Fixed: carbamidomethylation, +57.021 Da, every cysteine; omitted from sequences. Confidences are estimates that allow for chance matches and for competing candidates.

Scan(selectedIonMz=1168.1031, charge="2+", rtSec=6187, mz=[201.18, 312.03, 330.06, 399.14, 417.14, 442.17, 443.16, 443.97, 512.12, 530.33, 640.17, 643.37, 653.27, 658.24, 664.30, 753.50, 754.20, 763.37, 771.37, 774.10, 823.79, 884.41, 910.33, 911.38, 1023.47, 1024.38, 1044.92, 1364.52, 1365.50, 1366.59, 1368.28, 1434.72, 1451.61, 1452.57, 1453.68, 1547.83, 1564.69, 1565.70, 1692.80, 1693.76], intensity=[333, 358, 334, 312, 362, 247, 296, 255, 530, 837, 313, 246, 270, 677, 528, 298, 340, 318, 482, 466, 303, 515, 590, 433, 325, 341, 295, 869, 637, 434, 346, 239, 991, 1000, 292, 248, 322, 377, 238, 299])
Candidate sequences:
1) ISEAEIQISPMILFVGDNSSGK (0.90)
Modified residues: none
Theoretical neutral mass: 2334.1777 Da
Precursor error: +6.0 ppm
Share of listed intensity explained: 69%
Source protein: Endonuclease GajA/Old nuclease/RecF-like AAA domain-containing protein (HMPREF0389_01439, D6GTK1)
Stretches of unproven order: I1-S2, A4-E5, P10-I12, G16-K22
What each peak is:
b2 201.18
b3-18 312.03
b3 330.06
b5-18 512.12
b5 530.33
b6 643.37
y7 664.30
b7-18 753.50
b7-17 754.20
y8 763.37
b7 771.37
b8 884.41
y9 910.33
y9 isotope 911.38
y10 1023.47
y13 1364.52
y13 isotope 1365.50
y14-17 1434.72
y14 1451.61
y14 isotope 1452.57
y15-17 1547.83
y15 1564.69
y15 isotope 1565.70
y16 1692.80
y16 isotope 1693.76

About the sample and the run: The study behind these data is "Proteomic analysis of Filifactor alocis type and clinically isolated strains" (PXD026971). Source organism: Filifactor alocis. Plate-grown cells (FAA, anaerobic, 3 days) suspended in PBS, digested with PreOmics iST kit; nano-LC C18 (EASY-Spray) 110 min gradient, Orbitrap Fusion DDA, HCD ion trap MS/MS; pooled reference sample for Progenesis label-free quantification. Experimental condition: material: cells; medium: fastidious anaerobe agar; time: 3 days; extract: tryptic digest (PreOmics iST). Protease: trypsin. Fragmentation by HCD; spectra measured on Orbitrap Fusion. Fragments were measured at unit resolution, so match them within 0.5 m/z.